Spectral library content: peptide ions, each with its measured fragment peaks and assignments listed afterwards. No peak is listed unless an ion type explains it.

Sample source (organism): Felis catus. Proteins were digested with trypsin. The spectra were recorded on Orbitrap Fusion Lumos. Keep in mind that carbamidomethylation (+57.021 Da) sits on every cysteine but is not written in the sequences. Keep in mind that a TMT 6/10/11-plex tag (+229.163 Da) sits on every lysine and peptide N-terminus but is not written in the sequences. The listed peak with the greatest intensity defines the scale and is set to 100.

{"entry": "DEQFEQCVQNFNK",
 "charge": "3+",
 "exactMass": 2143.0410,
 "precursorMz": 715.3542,
 "productMz": [1265.558, 1237.570, 1166.494, 1138.499, 1006.463, 978.466, 879.485, 878.405, 862.458, 850.413, 751.426, 749.363, 734.401, 721.370, 637.384, 602.296, 574.300, 490.317, 474.238, 473.290, 388.165, 376.274, 345.196, 277.117, 258.107, 240.097, 230.169, 133.042, 120.080, 102.054, 101.070],
 "intensity": [14, 7, 38, 16, 62, 17, 40, 97, 41, 15, 67, 85, 18, 20, 57, 100, 11, 89, 28, 18, 7, 60, 17, 10, 8, 10, 83, 28, 43, 13, 15],
 "ion": ["b8", "a8", "b7", "a7", "b6", "a6", "y5", "b5", "y5-NH3", "a5", "y4", "b4", "y4-NH3", "a4", "y3", "b3", "a3", "y2", "b2", "y2-NH3", "QCV internal", "y1", "b1", "FE internal", "EQ internal", "EQ-H2O internal", "intact tag", "imm. C(cam)", "imm. F", "imm. E", "imm. Q"]}
Estimated probability: 99%

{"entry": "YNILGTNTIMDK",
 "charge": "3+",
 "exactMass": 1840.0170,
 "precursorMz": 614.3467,
 "productMz": [1106.599, 1088.588, 1078.599, 1005.552, 987.541, 950.513, 891.509, 873.500, 863.517, 836.473, 790.462, 735.424, 733.441, 705.445, 622.340, 620.358, 592.363, 507.274, 491.301, 393.231, 376.274, 365.236, 230.169, 216.097, 198.086, 136.075, 104.052],
 "intensity": [11, 15, 2, 14, 3, 2, 17, 6, 4, 6, 25, 19, 43, 3, 100, 51, 13, 24, 36, 4, 45, 2, 24, 8, 6, 2, 3],
 "ion": ["b8", "b8-H2O", "a8", "b7", "b7-H2O", "y6", "b6", "b6-H2O", "a6", "y5", "b5", "y4", "b4", "a4", "y3", "b3", "a3", "b2", "y2", "b1", "y1", "a1", "intact tag", "TN internal", "TN-H2O internal", "imm. Y", "imm. M"]}
Estimated probability: 99%

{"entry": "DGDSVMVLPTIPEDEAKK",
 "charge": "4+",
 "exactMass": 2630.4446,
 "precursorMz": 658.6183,
 "productMz": [1274.727, 1177.678, 1048.633, 1046.534, 1018.538, 933.612, 933.450, 905.455, 899.465, 850.003, 834.383, 806.388, 804.563, 793.460, 784.456, 744.935, 733.527, 703.343, 694.411, 685.336, 675.348, 637.869, 604.275, 589.343, 586.263, 580.339, 524.822, 517.243, 467.308, 425.581, 402.787, 376.274, 342.128, 312.190, 294.179, 230.169, 211.143, 199.106, 181.096, 171.112, 104.052],
 "intensity": [15, 2, 2, 10, 2, 3, 30, 4, 1, 2, 58, 4, 2, 52, 4, 5, 1, 40, 12, 3, 9, 100, 11, 4, 3, 2, 7, 6, 9, 4, 2, 7, 1, 5, 7, 6, 1, 11, 13, 4, 8],
 "ion": ["y7", "y6", "y5", "b8", "a8", "y4", "b7", "a7", "PEDEAK internal", "y11^2", "b6", "a6", "y3", "y10^2", "y10-H2O^2", "y9^2", "y2", "b5", "y8^2", "b5-H2O", "a5", "y7^2", "b4", "y6^2", "b4-H2O", "y6-H2O^2", "y5^2", "b3", "y4^2", "y7^3", "y3^2", "y1", "PED internal", "LPT internal", "LPT-H2O internal", "intact tag", "LP internal", "PT internal", "PT-H2O internal", "PT-CO internal", "imm. M"]}
Estimated probability: 99%

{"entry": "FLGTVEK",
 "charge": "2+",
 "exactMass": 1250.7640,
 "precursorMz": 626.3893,
 "productMz": [876.504, 875.537, 762.454, 747.457, 705.433, 648.389, 617.381, 604.381, 547.343, 505.317, 490.321, 462.327, 377.238, 376.275, 349.243, 344.212, 230.169, 120.080, 102.055],
 "intensity": [19, 34, 41, 8, 10, 15, 7, 10, 10, 20, 23, 7, 42, 36, 15, 11, 100, 28, 7],
 "ion": ["b6", "y6", "y5", "b5", "y4", "b4", "precursor-H2O^2", "y3", "b3", "y2", "b2", "a2", "b1", "y1", "a1", "y4-H2O^2", "intact tag", "imm. F", "imm. E"]}
Estimated probability: 99%

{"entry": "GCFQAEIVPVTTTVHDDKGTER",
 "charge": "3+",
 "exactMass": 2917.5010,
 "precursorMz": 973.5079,
 "productMz": [1784.932, 1588.806, 1285.667, 1186.594, 1134.576, 1049.542, 1035.508, 1007.514, 967.826, 934.513, 922.425, 894.427, 892.969, 819.486, 794.907, 793.384, 744.381, 722.347, 594.293, 593.802, 467.759, 447.222, 410.246, 298.176, 230.169, 201.086, 197.128, 175.118, 169.133, 102.054],
 "intensity": [16, 6, 9, 18, 57, 17, 69, 7, 10, 20, 100, 8, 46, 25, 10, 28, 7, 35, 13, 9, 15, 10, 32, 6, 17, 7, 11, 11, 6, 5],
 "ion": ["y14", "y12", "y9", "y8", "b8", "y7", "b7", "a7", "precursor-NH3^3", "y6", "b6", "a6", "y14^2", "y5", "y12^2", "b5", "y11^2", "b4", "b3", "y8^2", "y6^2", "b2", "y5^2", "PVT internal", "intact tag", "AE internal", "VP internal", "y1", "VP-CO internal", "imm. E"]}
Estimated probability: 99%